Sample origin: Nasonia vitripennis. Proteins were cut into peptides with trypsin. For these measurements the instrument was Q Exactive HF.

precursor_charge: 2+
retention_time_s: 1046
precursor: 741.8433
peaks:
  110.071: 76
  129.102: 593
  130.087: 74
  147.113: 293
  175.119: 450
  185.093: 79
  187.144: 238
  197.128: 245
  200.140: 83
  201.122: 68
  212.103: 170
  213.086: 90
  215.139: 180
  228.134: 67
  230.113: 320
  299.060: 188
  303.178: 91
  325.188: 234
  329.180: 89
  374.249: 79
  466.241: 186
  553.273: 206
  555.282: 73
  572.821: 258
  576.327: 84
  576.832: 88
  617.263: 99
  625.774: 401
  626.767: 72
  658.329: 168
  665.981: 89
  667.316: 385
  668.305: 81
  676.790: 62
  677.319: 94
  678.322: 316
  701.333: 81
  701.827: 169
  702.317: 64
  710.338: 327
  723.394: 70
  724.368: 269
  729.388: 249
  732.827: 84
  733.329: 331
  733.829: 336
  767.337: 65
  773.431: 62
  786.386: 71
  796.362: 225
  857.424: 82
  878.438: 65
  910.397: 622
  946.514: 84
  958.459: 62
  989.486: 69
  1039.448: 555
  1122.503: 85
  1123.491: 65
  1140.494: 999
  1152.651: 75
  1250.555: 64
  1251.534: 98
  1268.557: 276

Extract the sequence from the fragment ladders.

Since the precursor at m/z 741.8433 has charge 2+, its neutral mass is 1481.672 Da.

y series, C-terminal residue first, counted from water plus a proton (19.018):
y1 175.119: +156.101 = R
y2 303.178: +128.059 = Q
y3 466.241: +163.063 = Y
y4 553.273: +87.032 = S
y5 667.316: +114.043 = N
y6 796.362: +129.046 = E
y7 910.397: +114.035 = N
y8 1039.448: +129.051 = E
y9 1140.494: +101.046 = T
y10 1268.557: +128.063 = Q
Delta mass, final y ion to intact peptide (MH+): 214.12 = possibly L/I + T (order not shown)

Sequence with mass gaps: <gap 214.12>QTENENSYQR.

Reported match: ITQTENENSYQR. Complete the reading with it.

214.12: IT, 214.132 by calculation
Whole peptide: calculated 1481.675 Da, measured 1481.672.

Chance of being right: 0.99
Fragment annotation: y1 175.119, y2 303.178, y3 466.241, y4 553.273, y5 667.316, y6 796.362, y7 910.397, y8 1039.448, y9 1140.494, y10 1268.557, b2 215.139, y10-NH3 1251.534, y10-H2O 2+ 625.774, y11-NH3 2+ 676.790, b2-H2O 197.128, b3-H2O 325.188, b5-H2O 555.282, a2 187.144, p-NH3 2+ 733.329, int. TQ-H2O 212.103, int. TQ 230.113, p-NH3 2+ 13C 733.829